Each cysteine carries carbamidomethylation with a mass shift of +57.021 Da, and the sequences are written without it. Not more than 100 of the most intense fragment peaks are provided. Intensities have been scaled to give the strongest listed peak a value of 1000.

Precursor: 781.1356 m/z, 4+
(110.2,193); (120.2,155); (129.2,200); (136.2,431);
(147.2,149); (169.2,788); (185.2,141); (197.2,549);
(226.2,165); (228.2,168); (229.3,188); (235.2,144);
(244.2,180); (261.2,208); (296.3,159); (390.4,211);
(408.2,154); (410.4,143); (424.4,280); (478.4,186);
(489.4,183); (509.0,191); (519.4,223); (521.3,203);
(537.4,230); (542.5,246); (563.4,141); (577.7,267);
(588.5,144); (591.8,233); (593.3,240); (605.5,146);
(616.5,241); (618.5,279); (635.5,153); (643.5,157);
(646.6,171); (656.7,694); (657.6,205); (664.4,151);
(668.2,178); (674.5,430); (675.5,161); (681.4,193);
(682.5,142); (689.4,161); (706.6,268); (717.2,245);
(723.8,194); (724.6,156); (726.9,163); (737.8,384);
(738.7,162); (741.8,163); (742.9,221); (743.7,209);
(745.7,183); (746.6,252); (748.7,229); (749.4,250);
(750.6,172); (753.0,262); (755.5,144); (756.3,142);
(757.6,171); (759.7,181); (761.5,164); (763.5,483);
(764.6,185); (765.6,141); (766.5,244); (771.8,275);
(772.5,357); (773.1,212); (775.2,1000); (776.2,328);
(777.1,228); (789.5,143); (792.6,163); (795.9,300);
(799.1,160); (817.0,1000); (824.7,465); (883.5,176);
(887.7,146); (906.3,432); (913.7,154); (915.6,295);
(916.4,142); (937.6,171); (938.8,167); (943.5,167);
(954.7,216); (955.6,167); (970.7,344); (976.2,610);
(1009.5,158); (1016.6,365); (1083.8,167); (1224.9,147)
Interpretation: PVVQIHPPSGAVEYVGNM(ox)TLTCHVEGGTR
Match probability: 90%
Modified residues: oxidation on M18
Chemical formula: C134H213N39O43S2
Monoisotopic mass: 3120.5121 Da
Precursor mass error: +0.4 ppm
Bonds covered: 17 of 28
Peaks accounted for:
- 110.2: imm H
- 136.2: imm Y
- 169.2: a2
- 197.2: b2
- 296.3: b3
- 390.4: y4
- 424.4: b4
- 478.4: b9 2+
- 509.0: y9 2+
- 519.4: y5
- 537.4: b5
- 542.5: b11 2+
- 618.5: y6
- 646.6: a6
- 656.7: b13 2+
- 674.5: b6
- 675.5: b6 13C
- 737.8: b14 2+
- 755.5: y7
- 775.2: y14 2+
- 817.0: y23 3+
- 824.7: y15 2+
- 906.3: y16 2+
- 915.6: y8
- 916.4: y8 13C
- 937.6: b9-H2O or b18-H2O 2+
- 970.7: y17 2+
- 976.2: y27 3+
- 1016.6: y9
- 1083.8: b11
- 1224.9: y23 2+

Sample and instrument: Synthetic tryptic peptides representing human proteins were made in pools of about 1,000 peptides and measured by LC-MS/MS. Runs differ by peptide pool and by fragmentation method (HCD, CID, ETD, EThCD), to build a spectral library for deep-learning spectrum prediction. Experimental condition: run type: standard; material: synthetic tryptic peptide pool. The peptide ions were fragmented by HCD; the mass spectrometer was Orbitrap Fusion ETD. Fragment masses are of low resolution, good to about 0.5 m/z. Source: synthetic peptides.